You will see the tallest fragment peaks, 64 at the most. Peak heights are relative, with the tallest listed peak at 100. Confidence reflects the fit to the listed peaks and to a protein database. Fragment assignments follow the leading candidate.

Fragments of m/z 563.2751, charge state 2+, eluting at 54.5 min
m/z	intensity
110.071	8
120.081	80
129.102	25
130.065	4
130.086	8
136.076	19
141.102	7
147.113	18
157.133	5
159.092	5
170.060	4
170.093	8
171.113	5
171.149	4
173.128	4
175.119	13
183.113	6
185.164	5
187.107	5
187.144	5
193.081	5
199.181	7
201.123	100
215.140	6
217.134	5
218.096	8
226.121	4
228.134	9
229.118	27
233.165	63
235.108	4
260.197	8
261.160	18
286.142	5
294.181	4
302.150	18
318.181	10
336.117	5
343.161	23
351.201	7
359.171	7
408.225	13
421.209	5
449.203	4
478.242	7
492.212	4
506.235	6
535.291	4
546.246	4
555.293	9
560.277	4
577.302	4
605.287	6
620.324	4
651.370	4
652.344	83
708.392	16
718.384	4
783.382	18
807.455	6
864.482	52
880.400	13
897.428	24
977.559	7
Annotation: F immonium (120.081), y1-H2O (129.102), y1-NH3 (130.086), y1 (147.113), a2 (201.123), int LN (228.134), b2 (229.118), y2 (294.181), int PFG (302.150), b3 (343.161), y3 (351.201), int PFGG (359.171), y4 (408.225), y5 (555.293), y6 (652.344), y7 (783.382), y8-NH3 (880.400), y8 (897.428)
Assignment: DLNMPFGGFK
Certainty: near certain
Modifications: none
Formula: C52H76N12O14S
Monoisotopic mass: 1124.5325 Da
Cleavages seen: 8 of 9
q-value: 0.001

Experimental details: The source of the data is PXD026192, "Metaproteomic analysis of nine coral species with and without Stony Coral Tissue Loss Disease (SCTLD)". Sample details: organism: Dichocoenia stokesii; material: coral nubbin (tissue with skeleton). The proteins underwent trypsin digestion. The instrument in this experiment was Orbitrap Fusion Lumos.